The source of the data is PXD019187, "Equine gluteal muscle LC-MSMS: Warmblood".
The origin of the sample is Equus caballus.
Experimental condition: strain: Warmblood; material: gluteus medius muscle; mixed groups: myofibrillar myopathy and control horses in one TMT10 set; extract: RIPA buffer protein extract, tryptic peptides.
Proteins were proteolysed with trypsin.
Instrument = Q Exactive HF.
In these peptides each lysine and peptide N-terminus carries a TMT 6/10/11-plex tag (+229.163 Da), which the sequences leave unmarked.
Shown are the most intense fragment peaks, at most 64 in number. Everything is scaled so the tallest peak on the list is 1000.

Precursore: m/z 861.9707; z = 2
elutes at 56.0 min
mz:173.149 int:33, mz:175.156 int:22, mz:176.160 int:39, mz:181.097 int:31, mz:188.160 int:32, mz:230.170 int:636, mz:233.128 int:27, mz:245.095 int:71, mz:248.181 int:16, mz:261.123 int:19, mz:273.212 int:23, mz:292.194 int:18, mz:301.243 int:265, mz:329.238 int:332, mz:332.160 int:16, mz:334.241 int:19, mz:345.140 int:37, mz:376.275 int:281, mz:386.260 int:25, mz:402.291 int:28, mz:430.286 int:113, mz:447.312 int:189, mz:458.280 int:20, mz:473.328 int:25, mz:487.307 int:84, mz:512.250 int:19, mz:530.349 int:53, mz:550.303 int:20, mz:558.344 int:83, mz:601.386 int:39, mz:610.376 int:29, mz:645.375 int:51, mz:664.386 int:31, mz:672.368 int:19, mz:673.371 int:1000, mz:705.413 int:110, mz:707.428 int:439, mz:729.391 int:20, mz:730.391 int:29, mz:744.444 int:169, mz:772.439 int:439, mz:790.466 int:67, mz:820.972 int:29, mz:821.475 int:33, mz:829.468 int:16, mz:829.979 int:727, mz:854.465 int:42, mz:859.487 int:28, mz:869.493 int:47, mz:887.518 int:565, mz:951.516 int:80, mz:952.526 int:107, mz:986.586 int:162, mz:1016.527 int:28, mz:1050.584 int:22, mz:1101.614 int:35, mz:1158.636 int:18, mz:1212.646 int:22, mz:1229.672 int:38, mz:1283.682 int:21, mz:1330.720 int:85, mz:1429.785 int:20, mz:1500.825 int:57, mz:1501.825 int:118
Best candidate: VTGADVPM[+15.9949]PYAK
Assignment confidence: very strong
Lower-ranked matches: none
Calculated monoisotopic mass: 1721.9428 Da | Mass error: -9.2 ppm | Backbone bonds with an ion: 11 of 11 | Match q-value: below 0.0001 | Order not shown by the fragments: none
Identified fragments: 230.170 [intact tag], 233.128 [internal PY-CO], 245.095 [internal PM[+15.9949]], 261.123 [internal PY], 301.243 [a1], 329.238 [b1], 332.160 [internal PYA], 345.140 [internal TGAD], 376.275 [y1], 402.291 [a2], 430.286 [b2], 447.312 [y2], 487.307 [b3], 530.349 [a4], 558.344 [b4], 610.376 [y3], 645.375 [a5], 673.371 [b5], 707.428 [y4], 744.444 [a6], 772.439 [b6], 790.466 [y5-CH4SO], 829.979 [p-CH4SO++], 854.465 [y5], 869.493 [b7], 887.518 [y6-CH4SO], 951.516 [y6], 952.526 [b8-CH4SO], 986.586 [y7-CH4SO], 1016.527 [b8], 1050.584 [y7], 1101.614 [y8-CH4SO], 1212.646 [b10-CH4SO], 1229.672 [y10-CH4SO], 1283.682 [b11-CH4SO], 1330.720 [y11-CH4SO]